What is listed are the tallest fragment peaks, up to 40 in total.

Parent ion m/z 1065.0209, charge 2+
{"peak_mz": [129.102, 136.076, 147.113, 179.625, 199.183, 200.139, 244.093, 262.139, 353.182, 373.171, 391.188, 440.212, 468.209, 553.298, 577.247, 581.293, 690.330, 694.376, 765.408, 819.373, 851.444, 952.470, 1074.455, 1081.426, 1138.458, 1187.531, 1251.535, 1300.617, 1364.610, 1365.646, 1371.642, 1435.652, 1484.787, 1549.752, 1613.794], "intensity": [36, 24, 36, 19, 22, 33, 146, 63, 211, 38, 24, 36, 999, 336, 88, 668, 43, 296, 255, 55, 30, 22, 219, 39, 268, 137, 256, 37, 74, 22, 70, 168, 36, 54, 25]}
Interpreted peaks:
m/z 147.113: y1+ +K
m/z 262.139: y2+ +D
m/z 391.188: y3+ +E
m/z 577.247: y5+ +GE
m/z 690.330: y6+ +L
m/z 819.373: y7+ +E
m/z 1081.426: y9+ +M[Oxidation]D
m/z 1138.458: y10+ +G
m/z 1251.535: y11+ +L
m/z 1364.610: y12+ +I
m/z 1435.652: y13+ +A
m/z 468.209: b4+
m/z 581.293: b5+ +I
m/z 694.376: b6+ +I
m/z 765.408: b7+ +A
m/z 129.102: y1-H2O+
m/z 373.171: y3-H2O+
m/z 1074.455: y10-CH4SO+
m/z 1300.617: y12-CH4SO+
m/z 353.182: b3-H2O+
m/z 440.212: a4+
m/z 553.298: a5+
Call: ELQD[Dehydrated]IIAILGM[Oxidation]DELGEEDK, low; E[Dehydrated]LQDIIAILGM[Oxidation]DELGEEDK, low
Localization is not certain.
Protein: ATP synthase subunit beta (atpD, P37809)
Position in protein: 379-397
Taxon: Bacillus subtilis
Precursor neutral mass: 2128.027 Da

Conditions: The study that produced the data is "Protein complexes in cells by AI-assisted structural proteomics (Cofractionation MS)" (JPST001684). Species: Bacillus subtilis subsp. subtilis str. 168. Recorded for this sample: strain: 168. The protease here was trypsin. Analysis was carried out on Q Exactive.